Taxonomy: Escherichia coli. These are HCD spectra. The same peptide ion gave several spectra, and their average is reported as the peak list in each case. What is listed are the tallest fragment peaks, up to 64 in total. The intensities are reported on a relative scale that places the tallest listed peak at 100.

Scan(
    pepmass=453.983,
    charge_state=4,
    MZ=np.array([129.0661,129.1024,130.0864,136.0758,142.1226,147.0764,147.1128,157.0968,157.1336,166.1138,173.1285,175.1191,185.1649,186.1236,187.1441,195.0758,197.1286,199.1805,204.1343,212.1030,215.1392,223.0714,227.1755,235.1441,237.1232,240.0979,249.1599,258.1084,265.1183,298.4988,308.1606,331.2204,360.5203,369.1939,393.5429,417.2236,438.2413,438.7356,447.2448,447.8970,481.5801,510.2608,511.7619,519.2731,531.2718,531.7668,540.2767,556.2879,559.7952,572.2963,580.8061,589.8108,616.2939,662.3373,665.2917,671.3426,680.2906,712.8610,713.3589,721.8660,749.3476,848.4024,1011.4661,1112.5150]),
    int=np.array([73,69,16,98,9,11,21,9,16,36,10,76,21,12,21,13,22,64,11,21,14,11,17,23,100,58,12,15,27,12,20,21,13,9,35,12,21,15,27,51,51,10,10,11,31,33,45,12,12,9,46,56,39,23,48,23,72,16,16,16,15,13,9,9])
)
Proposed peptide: EQITYVADRPGHDRR
Estimated probability: 99%
Modified residues: none | Molecular formula: C76H121N27O25 | Calculated mass: 1811.9027 Da | Cleavages seen: 9 of 14 | Order not shown by the fragments: E1-Q2, A7-D8, P10-D13
Identified fragments: 136.0758 -> imm Y, 166.1138 -> y2++, 175.1191 -> y1, 187.1441 -> int(IT-CO), 197.1286 -> int(IT-H2O), 215.1392 -> int(IT), 237.1232 -> int(TY-CO), 240.0979 -> b2-H2O, 258.1084 -> b2, 265.1183 -> int(TY), 298.4988 -> y7+++, 331.2204 -> y2, 360.5203 -> y9+++, 369.1939 -> y6++, 393.5429 -> y10+++, 438.2413 -> y7-H2O++, 438.7356 -> y7-NH3++, 447.2448 -> y7++, 447.8970 -> y11+++, 481.5801 -> y12+++, 519.2731 -> y13+++, 531.2718 -> y9-H2O++, 531.7668 -> y9-NH3++, 540.2767 -> y9++, 580.8061 -> y10-H2O++, 589.8108 -> y10++, 662.3373 -> y11-H2O++, 671.3426 -> y11++, 712.8610 -> y12-H2O++, 713.3589 -> y12-NH3++, 721.8660 -> y12++